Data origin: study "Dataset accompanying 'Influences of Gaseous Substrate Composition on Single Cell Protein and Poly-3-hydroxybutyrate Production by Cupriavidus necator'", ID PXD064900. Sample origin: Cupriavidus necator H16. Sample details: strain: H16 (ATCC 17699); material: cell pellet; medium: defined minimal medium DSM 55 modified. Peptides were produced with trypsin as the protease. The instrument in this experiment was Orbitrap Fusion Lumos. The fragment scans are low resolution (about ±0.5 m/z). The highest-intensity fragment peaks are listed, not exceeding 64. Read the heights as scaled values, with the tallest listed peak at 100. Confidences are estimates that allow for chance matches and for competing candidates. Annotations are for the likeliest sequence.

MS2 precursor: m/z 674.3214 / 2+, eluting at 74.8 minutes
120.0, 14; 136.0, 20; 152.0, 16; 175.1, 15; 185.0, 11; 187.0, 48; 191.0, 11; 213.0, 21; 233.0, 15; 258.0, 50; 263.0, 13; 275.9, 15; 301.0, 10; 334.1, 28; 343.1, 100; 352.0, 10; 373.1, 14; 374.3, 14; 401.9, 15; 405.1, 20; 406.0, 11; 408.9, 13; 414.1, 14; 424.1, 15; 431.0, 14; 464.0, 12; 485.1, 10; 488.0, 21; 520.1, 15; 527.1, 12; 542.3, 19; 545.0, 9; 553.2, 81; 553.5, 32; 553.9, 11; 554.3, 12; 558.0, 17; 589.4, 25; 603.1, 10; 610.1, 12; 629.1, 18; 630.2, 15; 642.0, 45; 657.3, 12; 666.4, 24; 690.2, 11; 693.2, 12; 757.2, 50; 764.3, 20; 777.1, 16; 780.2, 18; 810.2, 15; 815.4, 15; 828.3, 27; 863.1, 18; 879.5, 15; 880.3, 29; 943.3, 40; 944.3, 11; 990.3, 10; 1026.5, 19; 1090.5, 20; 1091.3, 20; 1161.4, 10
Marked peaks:
- y(1) +R, 175.1
- y(3) +PA, 343.1
- y(5) +PI, 553.2
- y(7) +GM[Oxidation], 757.2
- y(8) +A, 828.3
- y(9) +D, 943.3
- y(10) +F, 1090.5
- y(11) +A, 1161.4
- b(2) +DA, 187.0
- b(3) +A, 258.0
- b(4) +F, 405.1
- b(5) +D, 520.1
- b(8)-H2O, 777.1
- imm(F), 120.0
- y(9) M+1, 944.3
Candidate peptides:
#1 DAAFDAGM[Oxidation]PIPAR - 99%
Modified residues: oxidation on M8; Molecular formula: C58H90N16O19S; Monoisotopic mass: 1346.6289 Da; Precursor mass error: -0.5 ppm; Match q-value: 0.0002; From protein: Amino acid aldolase or racemase (H16_B1211, Q0K1X3); Protein positions: 334-346; Precursor neutral mass: 1346.628 Da; Order taken from the database: D1-A2, G7-M8, P9-I10, P11-A12